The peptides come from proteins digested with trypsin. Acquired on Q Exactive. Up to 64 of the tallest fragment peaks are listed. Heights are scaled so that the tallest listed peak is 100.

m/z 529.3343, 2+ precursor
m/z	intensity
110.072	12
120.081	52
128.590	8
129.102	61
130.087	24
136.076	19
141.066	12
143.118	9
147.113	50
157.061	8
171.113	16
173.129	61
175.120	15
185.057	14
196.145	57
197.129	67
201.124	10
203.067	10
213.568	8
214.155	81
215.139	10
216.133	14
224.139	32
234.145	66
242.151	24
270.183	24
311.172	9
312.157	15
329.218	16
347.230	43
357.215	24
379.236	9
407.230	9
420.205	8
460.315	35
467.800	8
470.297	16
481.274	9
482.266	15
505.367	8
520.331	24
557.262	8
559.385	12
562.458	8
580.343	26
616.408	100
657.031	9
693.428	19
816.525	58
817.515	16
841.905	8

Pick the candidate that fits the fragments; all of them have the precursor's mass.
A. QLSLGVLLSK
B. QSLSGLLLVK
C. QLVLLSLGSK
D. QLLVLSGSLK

Candidate A.

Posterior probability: 0.99
Ion assignments: y1 147.113; y2 234.145; y3 347.230; y4 460.315; y5 559.385; y6 616.408; y8 816.525; b2 242.151; y1-H2O 129.102; y1-NH3 130.087; y2-H2O 216.133; y3-H2O 329.218; b2-H2O 224.139; b3-H2O 311.172; b3-NH3 312.157; b5-H2O 481.274; b5-NH3 482.266; b6-H2O 580.343; b7-H2O 693.428; a2 214.155; precursor-H2O^2 520.331; internal-LG-CO 143.118; internal-LG 171.113; internal-LS-CO 173.129; internal-LS 201.124; internal-LGV 270.183; internal-SLGV 357.215